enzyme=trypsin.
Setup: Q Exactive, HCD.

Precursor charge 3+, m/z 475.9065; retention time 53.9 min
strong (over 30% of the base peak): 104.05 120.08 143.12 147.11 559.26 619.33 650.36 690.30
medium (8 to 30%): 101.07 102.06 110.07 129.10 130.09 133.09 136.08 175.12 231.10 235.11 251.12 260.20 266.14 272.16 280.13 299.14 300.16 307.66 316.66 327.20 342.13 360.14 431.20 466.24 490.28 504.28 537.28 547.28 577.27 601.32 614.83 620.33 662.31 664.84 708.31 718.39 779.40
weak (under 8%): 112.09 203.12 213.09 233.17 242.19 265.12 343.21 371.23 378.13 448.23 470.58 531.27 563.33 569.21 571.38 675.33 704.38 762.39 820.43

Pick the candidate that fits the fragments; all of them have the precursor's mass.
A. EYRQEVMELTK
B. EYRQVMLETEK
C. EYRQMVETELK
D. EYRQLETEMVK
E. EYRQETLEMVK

Answer: C
The b and y ions that match come to 3 for A, 3 for B, 7 for C, 2 for D and 2 for E.

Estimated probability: 0.99
Marked peaks:
imm. Q	101.07
a1	102.06
imm. M	104.05
imm. R-NH3	112.09
y1-H2O	129.10
y1-NH3	130.09
imm. Y	136.08
y1	147.11
int. ET-H2O	213.09
int. ET	231.10
y2-H2O	242.19
y2	260.20
a2	265.12
b4-H2O(2+)	280.13
int. ETE-H2O	342.13
int. ETE	360.14
y3-H2O	371.23
b3-H2O	431.20
int. YRQ	448.23
y4	490.28
b4-H2O	559.26
b4	577.27
y5-H2O	601.32
y5	619.33
b5-H2O	690.30
b5	708.31
y6	718.39